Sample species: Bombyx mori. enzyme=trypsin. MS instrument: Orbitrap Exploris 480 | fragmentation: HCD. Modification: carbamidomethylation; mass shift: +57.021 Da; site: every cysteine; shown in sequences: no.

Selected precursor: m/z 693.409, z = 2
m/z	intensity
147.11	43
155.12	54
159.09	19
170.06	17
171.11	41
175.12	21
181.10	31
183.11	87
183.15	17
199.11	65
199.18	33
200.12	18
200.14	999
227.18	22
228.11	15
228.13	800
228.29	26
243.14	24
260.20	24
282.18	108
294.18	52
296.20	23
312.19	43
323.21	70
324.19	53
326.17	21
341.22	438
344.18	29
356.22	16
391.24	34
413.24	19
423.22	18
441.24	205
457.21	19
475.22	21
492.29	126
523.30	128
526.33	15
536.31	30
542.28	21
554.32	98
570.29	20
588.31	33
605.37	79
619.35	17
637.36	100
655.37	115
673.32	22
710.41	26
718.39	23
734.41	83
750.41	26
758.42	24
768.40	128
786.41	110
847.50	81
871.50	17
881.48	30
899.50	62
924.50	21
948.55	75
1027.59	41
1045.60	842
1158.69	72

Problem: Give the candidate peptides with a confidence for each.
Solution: NLIPTIEITMIK (prob. 99%)

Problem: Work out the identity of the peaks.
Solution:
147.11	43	y1
155.12	54	?
159.09	19	?
170.06	17	?
171.11	41	internal PT-CO
175.12	21	?
181.10	31	internal PT-H2O
183.11	87	?
183.15	17	?
199.11	65	internal PT
199.18	33	internal LI-CO
200.12	18	?
200.14	999	a2
227.18	22	internal LI
228.11	15	?
228.13	800	b2
228.29	26	?
243.14	24	internal IE
260.20	24	y2
282.18	108	?
294.18	52	internal IPT-H2O
296.20	23	?
312.19	43	internal IPT
323.21	70	b3-H2O
324.19	53	b3-NH3
326.17	21	internal TIE-H2O
341.22	438	b3
344.18	29	internal TIE
356.22	16	internal IEI
391.24	34	y3
413.24	19	?
423.22	18	?
441.24	205	internal PTIE
457.21	19	?
475.22	21	internal EITM
492.29	126	y4
523.30	128	y9++
526.33	15	?
536.31	30	?
542.28	21	?
554.32	98	internal PTIEI
570.29	20	?
588.31	33	?
605.37	79	y5
619.35	17	?
637.36	100	?
655.37	115	?
673.32	22	?
710.41	26	?
718.39	23	?
734.41	83	y6
750.41	26	?
758.42	24	?
768.40	128	?
786.41	110	?
847.50	81	y7
871.50	17	?
881.48	30	?
899.50	62	?
924.50	21	?
948.55	75	y8
1027.59	41	y9-H2O
1045.60	842	y9
1158.69	72	y10

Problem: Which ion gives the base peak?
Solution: The identity of the m/z 200.14 peak is a2: the first 2 residues (NL), charge 1+, minus CO.

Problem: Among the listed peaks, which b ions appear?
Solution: b2 and b3.